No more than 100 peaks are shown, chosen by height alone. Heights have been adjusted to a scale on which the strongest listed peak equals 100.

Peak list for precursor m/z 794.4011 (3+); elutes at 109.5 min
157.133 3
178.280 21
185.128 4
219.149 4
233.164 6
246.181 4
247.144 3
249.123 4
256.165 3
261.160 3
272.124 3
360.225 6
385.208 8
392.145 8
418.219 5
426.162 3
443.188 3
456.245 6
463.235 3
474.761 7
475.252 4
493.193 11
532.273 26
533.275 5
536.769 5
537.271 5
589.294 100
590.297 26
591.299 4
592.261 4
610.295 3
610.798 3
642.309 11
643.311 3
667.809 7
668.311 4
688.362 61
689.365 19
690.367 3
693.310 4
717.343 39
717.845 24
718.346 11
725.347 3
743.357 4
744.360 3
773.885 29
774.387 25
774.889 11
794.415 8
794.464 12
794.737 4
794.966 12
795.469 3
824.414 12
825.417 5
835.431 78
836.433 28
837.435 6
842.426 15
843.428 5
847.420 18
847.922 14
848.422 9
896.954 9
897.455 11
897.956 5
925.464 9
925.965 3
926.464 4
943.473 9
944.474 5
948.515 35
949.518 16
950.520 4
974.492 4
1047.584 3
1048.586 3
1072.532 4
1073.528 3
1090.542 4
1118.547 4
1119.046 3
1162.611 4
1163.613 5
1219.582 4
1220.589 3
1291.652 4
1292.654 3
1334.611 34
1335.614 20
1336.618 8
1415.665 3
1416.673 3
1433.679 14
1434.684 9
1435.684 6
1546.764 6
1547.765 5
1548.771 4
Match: LAAEAGETVTFEDVLFVGGDNVK
Posterior probability: 99%
Formula: C106H165N25O37; Monoisotopic mass: 2380.1798 Da; Precursor error: +0.7 ppm; Intensity explained: 70%; Cleavages seen: 19 of 22; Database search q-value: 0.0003; Protein's organism: Bacillus subtilis; Neutral mass: 2380.181 Da; Order not fixed by the main ion series: L1-A2, G6-E7, V22-K23
Marked peaks: y2 (246.181) | y3 (360.225) | y4 (475.252) | y5 (532.273) | y6 (589.294) | y7 (688.362) | y8 (835.431) | y8++ (418.219) | y9 (948.515) | y9++ (474.761) | y10 (1047.584) | y11 (1162.611) | y12 (1291.652) | b2 (185.128) | b3 (256.165) | b4 (385.208) | b5 (456.245) | b7 (642.309) | b8 (743.357) | b9 (842.426) | b10 (943.473) | b11 (1090.542) | b12 (1219.582) | b13 (1334.611) | b14 (1433.679) | b15 (1546.764) | b8-H2O (725.347) | b9-H2O (824.414) | b10-H2O (925.464) | b11-H2O (1072.532) | b14-H2O (1415.665) | a2 (157.133) | int(FV-CO) (219.149) | int(LF-CO) (233.164) | int(FV) (247.144) | int(TF) (249.123) | int(LF) (261.160) | int(AAE) (272.124) | int(FED) (392.145) | int(TFED) (493.193) | y5 isotope (533.275) | y6 isotope (590.297) | y6 2nd isotope (591.299) | b7 isotope (643.311) | y7 isotope (689.365) | y7 2nd isotope (690.367) | b8 isotope (744.360) | b9-H2O isotope (825.417) | y8 isotope (836.433) | y8 2nd isotope (837.435) | b9 isotope (843.428) | b10-H2O isotope (926.464) | b10 isotope (944.474) | y9 isotope (949.518) | y9 2nd isotope (950.520) | y10 isotope (1048.586) | b11-H2O isotope (1073.528) | y11 isotope (1163.613) | b12 isotope (1220.589) | y12 isotope (1292.654) | b13 isotope (1335.614) | b13 2nd isotope (1336.618) | b14-H2O isotope (1416.673) | b14 isotope (1434.684) | b14 2nd isotope (1435.684) | b15 isotope (1547.765) | b15 2nd isotope (1548.771)

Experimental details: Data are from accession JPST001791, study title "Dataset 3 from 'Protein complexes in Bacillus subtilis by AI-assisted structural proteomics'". The sample was taken from Bacillus subtilis subsp. subtilis str. 168. Conditions of this sample: strain: 168; material: cells, soluble proteome; treatment: in-cell crosslinking with DSSO; extract: crosslinked peptides enriched by cation exchange and size exclusion chromatography. The digestion used trypsin. Note that the instrument was Orbitrap Fusion Lumos.